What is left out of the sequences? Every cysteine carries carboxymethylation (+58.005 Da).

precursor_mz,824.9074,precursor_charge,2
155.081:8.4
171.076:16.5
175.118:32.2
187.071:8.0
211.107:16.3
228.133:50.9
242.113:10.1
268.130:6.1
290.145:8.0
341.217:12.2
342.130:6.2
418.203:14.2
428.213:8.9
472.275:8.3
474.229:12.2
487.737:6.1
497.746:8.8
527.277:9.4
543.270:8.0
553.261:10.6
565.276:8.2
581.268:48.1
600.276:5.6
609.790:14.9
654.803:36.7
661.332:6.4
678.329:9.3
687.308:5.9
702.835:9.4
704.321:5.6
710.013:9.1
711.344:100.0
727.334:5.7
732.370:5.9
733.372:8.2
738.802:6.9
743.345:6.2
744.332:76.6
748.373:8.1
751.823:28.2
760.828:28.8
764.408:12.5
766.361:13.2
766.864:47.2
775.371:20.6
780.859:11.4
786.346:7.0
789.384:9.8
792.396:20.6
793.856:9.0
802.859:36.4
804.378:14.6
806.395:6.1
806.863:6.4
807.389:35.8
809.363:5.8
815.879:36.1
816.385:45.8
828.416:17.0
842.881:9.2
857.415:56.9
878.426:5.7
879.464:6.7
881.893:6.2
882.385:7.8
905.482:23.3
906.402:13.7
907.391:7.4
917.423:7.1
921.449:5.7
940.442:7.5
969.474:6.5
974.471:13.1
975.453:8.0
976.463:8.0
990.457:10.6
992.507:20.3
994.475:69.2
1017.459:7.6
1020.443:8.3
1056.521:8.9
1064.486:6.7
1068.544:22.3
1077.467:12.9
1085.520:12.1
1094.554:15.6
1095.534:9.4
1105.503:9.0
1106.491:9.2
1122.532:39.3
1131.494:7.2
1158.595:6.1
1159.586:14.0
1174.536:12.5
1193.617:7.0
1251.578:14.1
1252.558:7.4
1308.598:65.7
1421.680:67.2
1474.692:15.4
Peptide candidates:
  VQLGEQHLYYQDR (confidence 99%)
PTMs: none
Calculated mass: 1647.8005 Da
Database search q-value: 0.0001
Neutral mass: 1647.800 Da
What each peak is: 175.118 [y1], 290.145 [y2], 418.203 [y3], 581.268 [y4], 744.332 [y5], 857.415 [y6], 994.475 [y7], 497.746 [y7^2+], 1122.532 [y8], 1251.578 [y9], 1308.598 [y10], 654.803 [y10^2+], 1421.680 [y11], 711.344 [y11^2+], 775.371 [y12^2+], 228.133 [b2], 341.217 [b3], 527.277 [b5], 792.396 [b7], 905.482 [b8], 1068.544 [b9], 1474.692 [b12], 976.463 [y7-18], 1105.503 [y8-17], 553.261 [y8-17^2+], 702.835 [y11-17^2+], 766.361 [y12-18^2+], 766.864 [y12-17^2+], 211.107 [b2-17], 764.408 [a7], 816.385 [parent-17^2+], 187.071 [int GE], 428.213 [int QLGE]

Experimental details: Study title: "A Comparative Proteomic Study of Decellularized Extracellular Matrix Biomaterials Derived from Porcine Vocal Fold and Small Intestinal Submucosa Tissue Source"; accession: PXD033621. The sample material stems from Sus scrofa. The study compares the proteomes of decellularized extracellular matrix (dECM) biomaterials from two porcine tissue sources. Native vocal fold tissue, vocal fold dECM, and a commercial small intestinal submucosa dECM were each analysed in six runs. Sample details: material: small intestinal submucosa; treatment: decellularized (commercial). For digestion, trypsin was used. The instrument in this experiment was Orbitrap Fusion.